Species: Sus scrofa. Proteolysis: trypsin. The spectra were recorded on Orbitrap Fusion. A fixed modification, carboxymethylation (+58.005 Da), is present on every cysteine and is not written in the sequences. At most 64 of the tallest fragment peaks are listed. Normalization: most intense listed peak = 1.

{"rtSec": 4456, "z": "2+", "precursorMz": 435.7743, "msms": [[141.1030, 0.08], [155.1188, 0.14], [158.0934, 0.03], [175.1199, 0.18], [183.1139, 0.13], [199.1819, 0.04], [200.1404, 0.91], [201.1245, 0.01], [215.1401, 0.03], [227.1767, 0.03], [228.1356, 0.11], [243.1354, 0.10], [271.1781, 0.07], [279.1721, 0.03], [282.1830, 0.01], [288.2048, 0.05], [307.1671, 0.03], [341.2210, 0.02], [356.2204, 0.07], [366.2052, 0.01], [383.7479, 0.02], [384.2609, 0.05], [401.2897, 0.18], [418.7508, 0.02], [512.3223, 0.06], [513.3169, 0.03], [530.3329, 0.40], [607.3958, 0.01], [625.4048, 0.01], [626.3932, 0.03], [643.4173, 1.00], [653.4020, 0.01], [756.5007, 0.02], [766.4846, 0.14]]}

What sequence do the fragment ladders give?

The precursor m/z of 435.7743 at charge 2+ translates to a neutral mass of 869.534 Da.

y series read C-terminus first; origin at water plus a proton (19.018):
y1 175.1199: +156.1021 = R
y2 288.2048: +113.0849 = L/I
y3 401.2897: +113.0849 = L/I
y4 530.3329: +129.0432 = E
y5 643.4173: +113.0844 = L/I
y6 756.5007: +113.0834 = L/I
End of the y ladder to MH+: 114.04 = N

b series | from N-terminus | start H+ (1.007):
b2 228.1356: +227.1283 = maybe A + R, or L/I + N, or Q + V; order not shown
b3 341.2210: +113.0854 = L/I

matched_peptide = NIIELLR; calculated_mass = 869.533 Da. The steps do not tell L from I, so the letters chosen there are not shown by the ladders.

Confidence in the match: 98%
Fragment assignments:
* 643.4173 = y5
* 200.1404 = a2
* 530.3329 = y4
* 175.1199 = y1
* 401.2897 = y3
* 228.1356 = b2
* 243.1354 = IE internal
* 271.1781 = y2-NH3
* 356.2204 = IIE internal
* 512.3223 = y4-H2O
* 288.2048 = y2
* 384.2609 = y3-NH3
* 199.1819 = II-CO internal
* 215.1401 = IE-CO internal
* 626.3932 = y5-NH3
* 158.0934 = y1-NH3
* 227.1767 = II internal
* 756.5007 = y6
* 341.2210 = b3
* 625.4048 = y5-H2O